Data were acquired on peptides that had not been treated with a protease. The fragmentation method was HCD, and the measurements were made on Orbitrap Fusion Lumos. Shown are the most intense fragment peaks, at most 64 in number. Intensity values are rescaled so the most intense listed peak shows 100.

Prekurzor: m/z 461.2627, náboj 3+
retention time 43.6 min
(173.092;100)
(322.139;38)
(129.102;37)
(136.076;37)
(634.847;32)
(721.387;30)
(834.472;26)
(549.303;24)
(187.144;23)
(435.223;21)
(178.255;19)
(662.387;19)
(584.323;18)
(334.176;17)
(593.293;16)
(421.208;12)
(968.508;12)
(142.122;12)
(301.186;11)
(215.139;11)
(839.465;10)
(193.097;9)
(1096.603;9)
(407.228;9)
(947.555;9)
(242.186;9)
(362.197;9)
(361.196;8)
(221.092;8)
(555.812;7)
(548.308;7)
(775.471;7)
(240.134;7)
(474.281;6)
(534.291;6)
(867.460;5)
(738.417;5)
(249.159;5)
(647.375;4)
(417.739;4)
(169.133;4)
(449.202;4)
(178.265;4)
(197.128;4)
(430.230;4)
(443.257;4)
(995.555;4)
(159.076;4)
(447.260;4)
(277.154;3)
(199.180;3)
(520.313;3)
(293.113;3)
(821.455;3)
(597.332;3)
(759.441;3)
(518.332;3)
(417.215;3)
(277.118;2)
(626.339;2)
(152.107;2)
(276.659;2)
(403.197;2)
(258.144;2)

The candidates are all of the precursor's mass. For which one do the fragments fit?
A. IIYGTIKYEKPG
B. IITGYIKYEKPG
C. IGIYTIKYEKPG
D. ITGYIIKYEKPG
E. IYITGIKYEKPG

Select D (ITGYIIKYEKPG). In terms of matched b and y ions, the counts are 11 for A, 10 for B, 11 for C, 16 for D and 11 for E.

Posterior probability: 99%
Interpreted peaks: [(173.092, "y2"), (322.139, "internal-TGY"), (136.076, "imm Y"), (634.847, "y11^2+"), (721.387, "y6"), (834.472, "y7"), (549.303, "internal-KYEK"), (187.144, "a2"), (435.223, "b4"), (584.323, "y10^2+"), (334.176, "internal-GYI"), (593.293, "y5"), (421.208, "internal-KYE"), (301.186, "y3"), (215.139, "b2"), (193.097, "internal-GY-28"), (407.228, "a4"), (947.555, "y8"), (242.186, "internal-IK"), (361.196, "y6^2+"), (221.092, "internal-GY"), (555.812, "y9^2+"), (548.308, "b5"), (240.134, "internal-EK-18"), (474.281, "y8^2+"), (534.291, "internal-IKYE"), (249.159, "internal-YI-28"), (417.739, "y7^2+"), (197.128, "b2-18"), (430.230, "y4"), (159.076, "internal-TG"), (447.260, "internal-GYII"), (277.154, "internal-YI"), (520.313, "a5"), (293.113, "internal-YE"), (518.332, "internal-YIIK"), (417.215, "b4-18"), (626.339, "y11-17^2+"), (403.197, "internal-KYE-18"), (258.144, "internal-EK")]